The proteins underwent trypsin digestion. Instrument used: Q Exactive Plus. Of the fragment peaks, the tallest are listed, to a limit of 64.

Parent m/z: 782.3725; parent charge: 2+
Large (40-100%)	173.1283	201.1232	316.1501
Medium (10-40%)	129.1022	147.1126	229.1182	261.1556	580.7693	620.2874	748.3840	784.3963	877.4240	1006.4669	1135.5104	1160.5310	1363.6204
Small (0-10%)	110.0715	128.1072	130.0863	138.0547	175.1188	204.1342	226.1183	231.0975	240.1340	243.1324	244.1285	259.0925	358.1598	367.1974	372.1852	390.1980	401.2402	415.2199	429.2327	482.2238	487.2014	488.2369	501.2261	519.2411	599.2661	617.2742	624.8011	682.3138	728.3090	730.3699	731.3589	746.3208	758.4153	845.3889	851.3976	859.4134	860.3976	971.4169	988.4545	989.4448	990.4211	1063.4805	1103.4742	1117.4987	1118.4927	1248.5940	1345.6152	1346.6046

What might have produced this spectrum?
SIDLEEEKTEENK
ID confidence: confident, 99%

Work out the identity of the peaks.
129.1022 → y(1)-H2O
130.0863 → y(1)-NH3
147.1126 → y(1)
173.1283 → a(2)
201.1232 → b(2)
229.1182 → ID internal
231.0975 → TE internal
243.1324 → LE internal
244.1285 → y(2)-NH3
259.0925 → EE internal
261.1556 → y(2)
316.1501 → b(3)
358.1598 → DLE internal
372.1852 → y(3)-H2O
390.1980 → y(3)
401.2402 → a(4)
429.2327 → b(4)
487.2014 → DLEE internal
488.2369 → EEKT internal
501.2261 → y(4)-H2O
519.2411 → y(4)
620.2874 → y(5)
624.8011 → y(10) 2+
682.3138 → y(11) 2+
730.3699 → y(6)-H2O
731.3589 → y(6)-NH3
748.3840 → y(6)
859.4134 → y(7)-H2O
860.3976 → y(7)-NH3
877.4240 → y(7)
988.4545 → y(8)-H2O
989.4448 → y(8)-NH3
1006.4669 → y(8)
1117.4987 → y(9)-H2O
1118.4927 → y(9)-NH3
1135.5104 → y(9)
1248.5940 → y(10)
1345.6152 → y(11)-H2O
1346.6046 → y(11)-NH3
1363.6204 → y(11)